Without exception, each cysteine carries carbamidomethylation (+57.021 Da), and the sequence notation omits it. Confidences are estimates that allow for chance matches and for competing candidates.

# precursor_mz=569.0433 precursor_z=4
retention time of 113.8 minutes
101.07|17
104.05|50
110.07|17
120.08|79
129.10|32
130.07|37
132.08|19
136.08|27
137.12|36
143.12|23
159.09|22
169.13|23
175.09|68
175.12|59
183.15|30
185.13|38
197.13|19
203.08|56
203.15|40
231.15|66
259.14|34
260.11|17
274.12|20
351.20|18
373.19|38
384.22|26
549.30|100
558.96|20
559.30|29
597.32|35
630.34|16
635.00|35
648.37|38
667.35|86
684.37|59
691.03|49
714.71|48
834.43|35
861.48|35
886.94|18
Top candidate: MAAPIDRVGQTIERMGSGVER
P(correct): 0.90
Elemental formula: C93H161N31O31S2; Calculated mass: 2272.1416 Da; Precursor error: +1.1 ppm; Cleavages seen: 6 of 20; Protein: Heterogeneous nuclear ribonucleoprotein M (HNRNPM, P52272); Position in protein: 497-517; Organism: Homo sapiens
Fragment ions:
667.35	y18+++
175.09	a2
175.12	y1
203.08	b2
104.05	imm(M)
691.03	y19+++
714.71	y20+++
635.00	y17+++
559.30	y15+++ isotope
558.96	y15+++
274.12	b3
886.94	y16-NH3++
101.07	imm(Q)

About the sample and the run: The sample derives from Homo sapiens. Experimental condition: material: breast tumour tissue (FFPE) spiked with super-SILAC mix. Digested with trypsin. Ions fragmented via HCD.